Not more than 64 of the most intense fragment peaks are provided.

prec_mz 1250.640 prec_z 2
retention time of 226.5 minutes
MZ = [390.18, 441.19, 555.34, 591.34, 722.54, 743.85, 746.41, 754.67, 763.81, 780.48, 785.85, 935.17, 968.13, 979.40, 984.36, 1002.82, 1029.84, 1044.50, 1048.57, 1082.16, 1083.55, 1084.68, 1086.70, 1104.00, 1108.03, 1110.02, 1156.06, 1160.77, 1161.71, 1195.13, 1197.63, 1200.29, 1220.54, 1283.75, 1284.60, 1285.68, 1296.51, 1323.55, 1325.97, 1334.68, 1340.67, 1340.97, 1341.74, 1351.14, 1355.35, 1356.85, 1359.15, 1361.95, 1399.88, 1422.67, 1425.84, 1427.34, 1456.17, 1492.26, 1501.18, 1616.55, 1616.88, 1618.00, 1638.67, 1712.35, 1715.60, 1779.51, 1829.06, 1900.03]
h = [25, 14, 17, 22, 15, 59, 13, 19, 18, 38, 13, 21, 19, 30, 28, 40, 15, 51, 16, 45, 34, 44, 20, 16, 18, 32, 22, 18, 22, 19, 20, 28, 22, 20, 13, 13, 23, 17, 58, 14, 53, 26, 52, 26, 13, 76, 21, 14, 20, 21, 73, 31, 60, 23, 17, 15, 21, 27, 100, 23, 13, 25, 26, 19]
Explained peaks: y5 at 591.34; y6 at 722.54; y9 at 1083.55; y11 at 1283.75; y12 at 1340.67; y14 at 1616.88; y16 at 1829.06; b11 at 1160.77; b14-H2O at 1399.88; y11 M+1 at 1284.60
Leading candidate: GSLVSDLIVYLGSIDFVMSDVDR (probable, 90%)
Modified residues: none | Molecular formula: C111H178N26O37S | Calculated mass: 2499.2567 Da | Matched intensity: 14% | Bond coverage: 7 of 22 | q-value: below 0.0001 | Protein match: NADH-quinone oxidoreductase subunit C/D (nuoC, Q8XCW9) | Position in protein: 578-600 | Precursor neutral mass: 2499.265 Da | Residues whose order the peaks leave open: G1-L7, I8-V9, Y10-L11, S13-I14, D15-V17, S19-R23

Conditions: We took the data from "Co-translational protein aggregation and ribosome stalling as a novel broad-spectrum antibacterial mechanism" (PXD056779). The material is from Escherichia coli. Recorded for this sample: material: cells. Proteins were subjected to digestion with trypsin. For these measurements the instrument was LTQ Orbitrap Elite. Fragments were measured at unit resolution, so match them within 0.5 m/z.